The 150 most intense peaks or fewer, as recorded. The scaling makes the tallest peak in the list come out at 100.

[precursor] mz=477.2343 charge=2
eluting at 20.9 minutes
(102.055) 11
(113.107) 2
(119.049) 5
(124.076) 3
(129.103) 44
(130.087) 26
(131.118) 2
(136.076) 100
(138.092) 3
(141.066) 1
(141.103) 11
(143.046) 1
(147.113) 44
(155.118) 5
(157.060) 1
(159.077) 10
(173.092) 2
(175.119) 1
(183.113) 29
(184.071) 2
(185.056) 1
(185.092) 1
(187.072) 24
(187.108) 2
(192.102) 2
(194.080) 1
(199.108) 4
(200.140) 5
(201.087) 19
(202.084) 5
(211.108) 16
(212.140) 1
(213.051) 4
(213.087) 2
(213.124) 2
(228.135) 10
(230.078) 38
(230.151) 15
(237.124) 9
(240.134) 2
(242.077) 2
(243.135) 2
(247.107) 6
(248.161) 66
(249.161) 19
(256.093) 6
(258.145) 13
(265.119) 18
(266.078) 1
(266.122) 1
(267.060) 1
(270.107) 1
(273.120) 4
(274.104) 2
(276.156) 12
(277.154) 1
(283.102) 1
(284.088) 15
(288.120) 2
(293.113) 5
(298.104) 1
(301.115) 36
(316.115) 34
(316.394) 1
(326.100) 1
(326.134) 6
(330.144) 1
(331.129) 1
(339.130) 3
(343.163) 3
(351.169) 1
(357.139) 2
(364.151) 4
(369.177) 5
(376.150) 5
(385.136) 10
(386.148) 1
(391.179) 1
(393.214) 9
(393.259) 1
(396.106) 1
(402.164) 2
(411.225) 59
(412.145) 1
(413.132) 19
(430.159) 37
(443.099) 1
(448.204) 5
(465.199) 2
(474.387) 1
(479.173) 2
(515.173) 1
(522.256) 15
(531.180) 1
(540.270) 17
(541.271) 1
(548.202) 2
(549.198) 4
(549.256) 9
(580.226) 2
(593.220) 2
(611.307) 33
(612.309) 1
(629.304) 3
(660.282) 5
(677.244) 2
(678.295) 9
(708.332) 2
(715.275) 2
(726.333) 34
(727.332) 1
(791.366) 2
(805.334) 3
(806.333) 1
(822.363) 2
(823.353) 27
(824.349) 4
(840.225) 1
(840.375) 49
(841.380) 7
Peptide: INDAEYTK
Probability correct: 99%
Mods: none; Elemental formula: C41H64N10O16; Intensity explained: 75%; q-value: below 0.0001; Precursor neutral mass: 952.454 Da; Residues the ladder does not order: none
Labelled peaks: y1 147.11; y2 248.16; y3 411.23; y4 540.27; y5 611.31; y6 726.33; y7 840.38; b2 228.14; b3 343.16; y1-H2O 129.10; y1-NH3 130.09; y2-H2O 230.15; y3-H2O 393.21; y4-H2O 522.26; y7-H2O 822.36; y7-NH3 823.35; b2-NH3 211.11; b3-NH3 326.13; a2 200.14; internal DA-CO 159.08; internal AE-CO 173.09; internal DA 187.07; internal AE 201.09; internal ND-CO 202.08; internal ND 230.08; internal YT-CO 237.12; internal YT-H2O 247.11; internal YT 265.12; internal EY 293.11; internal DAE-H2O 298.10; internal NDA 301.12; internal DAE 316.12; internal AEY 364.15; internal NDAE 430.16; internal AEYT 465.20; E immonium 102.06; Y immonium 136.08; internal YT 13C 266.12; y4 13C 541.27; y5 13C 612.31; y6 13C 727.33; y7-NH3 13C 824.35; y7 13C 841.38

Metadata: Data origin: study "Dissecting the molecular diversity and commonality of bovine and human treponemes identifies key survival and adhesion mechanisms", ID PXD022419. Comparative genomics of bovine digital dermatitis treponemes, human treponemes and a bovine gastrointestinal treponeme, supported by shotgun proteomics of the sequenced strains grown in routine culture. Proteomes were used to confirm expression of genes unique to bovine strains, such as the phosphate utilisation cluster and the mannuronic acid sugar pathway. Sample conditions: material: cell pellet. Proteolysis: trypsin. The instrument was Q Exactive.